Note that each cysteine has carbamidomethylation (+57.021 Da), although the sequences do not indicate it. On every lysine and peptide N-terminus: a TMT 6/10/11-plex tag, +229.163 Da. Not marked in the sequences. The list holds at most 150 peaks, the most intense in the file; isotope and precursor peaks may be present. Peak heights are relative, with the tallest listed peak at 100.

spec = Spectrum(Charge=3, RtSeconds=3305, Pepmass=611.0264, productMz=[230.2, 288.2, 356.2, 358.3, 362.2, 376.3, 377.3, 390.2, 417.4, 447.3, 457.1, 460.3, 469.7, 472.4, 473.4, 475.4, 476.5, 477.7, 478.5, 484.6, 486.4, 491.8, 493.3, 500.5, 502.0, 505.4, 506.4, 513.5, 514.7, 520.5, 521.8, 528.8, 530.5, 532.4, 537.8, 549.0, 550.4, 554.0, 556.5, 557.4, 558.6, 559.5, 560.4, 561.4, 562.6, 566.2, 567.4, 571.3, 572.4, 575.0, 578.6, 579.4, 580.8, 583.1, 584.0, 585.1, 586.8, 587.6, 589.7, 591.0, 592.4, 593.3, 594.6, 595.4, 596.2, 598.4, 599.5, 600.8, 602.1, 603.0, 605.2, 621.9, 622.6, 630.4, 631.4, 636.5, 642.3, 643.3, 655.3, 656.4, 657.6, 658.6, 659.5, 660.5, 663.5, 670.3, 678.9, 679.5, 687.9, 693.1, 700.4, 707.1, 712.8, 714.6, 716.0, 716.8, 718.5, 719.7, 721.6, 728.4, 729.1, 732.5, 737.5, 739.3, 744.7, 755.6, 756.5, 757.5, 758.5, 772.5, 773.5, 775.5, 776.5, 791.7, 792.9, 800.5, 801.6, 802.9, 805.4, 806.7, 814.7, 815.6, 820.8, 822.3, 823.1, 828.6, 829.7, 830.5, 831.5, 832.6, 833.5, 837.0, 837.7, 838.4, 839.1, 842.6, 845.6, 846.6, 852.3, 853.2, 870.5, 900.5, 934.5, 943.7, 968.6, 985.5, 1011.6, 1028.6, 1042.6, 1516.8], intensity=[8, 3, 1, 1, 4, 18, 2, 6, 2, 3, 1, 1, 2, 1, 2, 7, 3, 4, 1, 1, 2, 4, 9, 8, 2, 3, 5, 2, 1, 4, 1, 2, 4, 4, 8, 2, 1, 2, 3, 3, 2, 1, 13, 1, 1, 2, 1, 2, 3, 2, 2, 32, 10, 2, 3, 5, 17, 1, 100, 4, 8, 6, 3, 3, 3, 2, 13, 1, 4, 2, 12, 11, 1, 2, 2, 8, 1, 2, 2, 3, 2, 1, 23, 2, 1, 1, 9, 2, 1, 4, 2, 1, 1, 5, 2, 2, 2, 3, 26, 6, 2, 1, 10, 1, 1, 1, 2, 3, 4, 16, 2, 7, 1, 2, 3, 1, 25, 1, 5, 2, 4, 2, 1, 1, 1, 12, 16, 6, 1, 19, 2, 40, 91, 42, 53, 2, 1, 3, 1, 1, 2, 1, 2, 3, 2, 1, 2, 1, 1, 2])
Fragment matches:
- y3, 589.7
- y12++, 721.6
- a6, 801.6
- b4, 659.5
- y6, 832.6
- y1, 376.3
- y9++, 586.8
- b6, 829.7
- b5, 772.5
- b3, 560.4
- prec-H2O+++, 605.2
- b10++, 621.9
- b11++, 678.9
- y10++, 636.5
- b7++, 500.5
- y2, 475.4
- y5, 775.5
- b6 iso1, 830.5
- b1, 390.2
- a1, 362.2
- y8++, 530.5
- y5-NH3, 758.5
- y11++, 693.1
- a3, 532.4
- b2, 447.3
- y2 iso1, 476.5
- y5-H2O, 757.5
- y6 iso1, 833.5
- b8++, 528.8
- y4, 718.5
- y1 iso1, 377.3
- b4 iso1, 660.5
- b5 iso1, 773.5
- b3 iso1, 561.4
- y5 iso1, 776.5
Candidates:
1. CGLVIGR[+14.0157]GGENVK [85%]
Formula: C73[13C]8H141N21[15N]2O22S; Monoisotopic mass: 1830.0551 Da; Cleavages seen: 12 of 12; Protein match: Far upstream element-binding protein 2 (KHSRP, Q92945); Taxon: Homo sapiens; Observed mass: 1830.057 Da; Order taken from the database: none

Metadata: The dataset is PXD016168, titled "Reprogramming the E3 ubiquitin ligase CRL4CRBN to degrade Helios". Derived from Homo sapiens. Sample conditions: run type: fraction series; strain: Jurkat; material: cells; health: T-cell acute lymphoblastic leukemia cell line; time: 4 hours; tmt channels: vehicle (DMSO) x3, ALV1 1 µM, ALV2 1 µM; fraction: 8. Protease: trypsin. How were the spectra acquired? On Orbitrap Fusion Lumos, using CID. Expect fragment mass errors of up to 0.5 m/z.